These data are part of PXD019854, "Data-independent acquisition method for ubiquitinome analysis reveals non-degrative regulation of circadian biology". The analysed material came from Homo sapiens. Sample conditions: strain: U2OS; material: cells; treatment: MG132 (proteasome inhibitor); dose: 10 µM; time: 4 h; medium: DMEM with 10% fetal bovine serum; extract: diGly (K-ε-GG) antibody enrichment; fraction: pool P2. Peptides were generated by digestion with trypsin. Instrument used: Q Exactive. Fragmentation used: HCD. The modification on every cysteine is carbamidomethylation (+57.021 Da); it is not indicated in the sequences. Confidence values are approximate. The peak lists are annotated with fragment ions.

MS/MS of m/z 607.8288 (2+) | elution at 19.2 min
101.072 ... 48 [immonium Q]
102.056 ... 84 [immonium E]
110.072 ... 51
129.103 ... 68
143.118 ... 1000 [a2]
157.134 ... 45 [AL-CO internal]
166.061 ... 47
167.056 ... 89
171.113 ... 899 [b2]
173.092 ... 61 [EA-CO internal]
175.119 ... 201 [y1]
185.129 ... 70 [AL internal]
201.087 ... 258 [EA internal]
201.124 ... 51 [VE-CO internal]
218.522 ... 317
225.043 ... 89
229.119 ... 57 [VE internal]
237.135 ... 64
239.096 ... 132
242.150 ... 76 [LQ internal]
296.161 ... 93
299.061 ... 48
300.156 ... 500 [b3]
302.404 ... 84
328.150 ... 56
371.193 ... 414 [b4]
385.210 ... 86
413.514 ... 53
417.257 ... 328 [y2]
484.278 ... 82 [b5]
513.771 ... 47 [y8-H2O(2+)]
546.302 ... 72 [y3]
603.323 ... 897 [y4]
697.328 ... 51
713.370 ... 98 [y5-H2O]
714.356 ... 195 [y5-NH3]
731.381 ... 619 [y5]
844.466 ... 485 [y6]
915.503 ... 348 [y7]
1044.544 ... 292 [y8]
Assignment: AVEALQGEK(gg)R [99%]
PTMs: a diglycine remnant of ubiquitin on K9 | Molecular formula: C50H87N17O18 | Monoisotopic mass: 1213.6415 Da | Precursor mass error: +1.3 ppm | Bonds covered: 8 of 9 | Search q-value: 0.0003 | From protein: Mitotic checkpoint serine/threonine-protein kinase BUB1 beta (BUB1B, O60566) | Species: Homo sapiens | Neutral mass: 1213.643 Da | Order not fixed by the main ion series: A1-V2